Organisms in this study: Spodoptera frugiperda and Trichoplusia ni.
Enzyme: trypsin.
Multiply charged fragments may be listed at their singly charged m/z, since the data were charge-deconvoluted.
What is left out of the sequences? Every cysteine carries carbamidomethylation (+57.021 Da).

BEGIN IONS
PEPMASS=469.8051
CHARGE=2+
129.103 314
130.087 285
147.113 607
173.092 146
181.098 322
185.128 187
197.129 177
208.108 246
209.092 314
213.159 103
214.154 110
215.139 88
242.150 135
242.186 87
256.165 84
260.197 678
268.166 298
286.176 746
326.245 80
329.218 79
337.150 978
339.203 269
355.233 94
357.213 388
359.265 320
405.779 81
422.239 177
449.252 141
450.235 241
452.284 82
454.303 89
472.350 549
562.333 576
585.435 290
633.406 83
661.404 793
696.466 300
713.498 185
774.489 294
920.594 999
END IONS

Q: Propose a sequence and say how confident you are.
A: QPQILVLK - 99%

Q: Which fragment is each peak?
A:
337.15	b3-NH3
661.40	b6-H2O
260.20	y2
147.11	y1
562.33	b5-H2O
472.35	y4
359.27	y3
209.09	b2-NH3
129.10	y1-H2O
696.47	y6-NH3
774.49	b7-H2O
585.44	y5
130.09	y1-NH3
339.20	internal-PQI
208.11	b2-H2O
450.24	b4-NH3
713.50	y6
449.25	b4-H2O
242.15	internal-QI
214.15	internal-QI-CO
213.16	internal-LV
355.23	internal-QIL
454.30	internal-QILV
242.19	y2-H2O
405.78	y7(2+)
326.25	internal-ILV

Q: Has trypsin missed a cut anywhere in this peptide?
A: The peptide contains none.

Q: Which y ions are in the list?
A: y1, y2, y3, y4, y5, y6 and y7.

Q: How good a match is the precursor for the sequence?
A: By calculation the m/z is 469.8053, which means an error of -0.4 ppm.

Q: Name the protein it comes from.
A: T-complex protein 1 subunit eta (LOC118278805, A0A9R0E6B0, Spodoptera frugiperda), residues 2 to 9 (not unique: other genes encoding it, 3).